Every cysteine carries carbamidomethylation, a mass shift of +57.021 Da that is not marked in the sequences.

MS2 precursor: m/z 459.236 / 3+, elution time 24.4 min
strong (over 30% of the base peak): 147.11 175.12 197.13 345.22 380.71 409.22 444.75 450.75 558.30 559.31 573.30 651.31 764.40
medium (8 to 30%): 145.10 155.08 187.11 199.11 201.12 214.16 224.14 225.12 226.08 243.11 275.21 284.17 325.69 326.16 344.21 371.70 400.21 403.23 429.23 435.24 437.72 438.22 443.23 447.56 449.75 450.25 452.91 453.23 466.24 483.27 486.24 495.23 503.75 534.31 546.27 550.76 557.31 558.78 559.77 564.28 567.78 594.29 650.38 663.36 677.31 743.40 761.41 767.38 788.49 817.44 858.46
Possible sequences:
* QLQNQLSECKK: 0.99
Formula: C56H98N18O20S | Calculated mass: 1374.6925 Da | Bonds covered: 8 of 10 | Precursor neutral mass: 1374.686 Da
Interpreted peaks:
- y(1), 147.11
- y(2), 275.21
- y(3), 435.24
- y(4), 564.28
- y(5), 651.31
- y(5)++, 326.16
- y(6), 764.40
- y(8)++, 503.75
- y(9)++, 567.78
- y(4)-H2O, 546.27
- y(7)-H2O++, 437.72
- y(7)-NH3++, 438.22
- y(8)-NH3++, 495.23
- y(9)-H2O++, 558.78
- b(2)-H2O, 224.14
- b(2)-NH3, 225.12
- b(4)-H2O, 466.24
- b(5)-H2O, 594.29
- a(2), 214.16
- p-H2O+++, 453.23

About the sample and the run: The biological source of the sample is Cricetulus griseus. Recorded for this sample: strain: CHO-K1 (monoclonal antibody producing); material: cells; medium: SFM-II; treatment: 37 °C (no shift). The proteins were cleaved with trypsin. Mass spectrometer Orbitrap Eclipse, fragmentation HCD.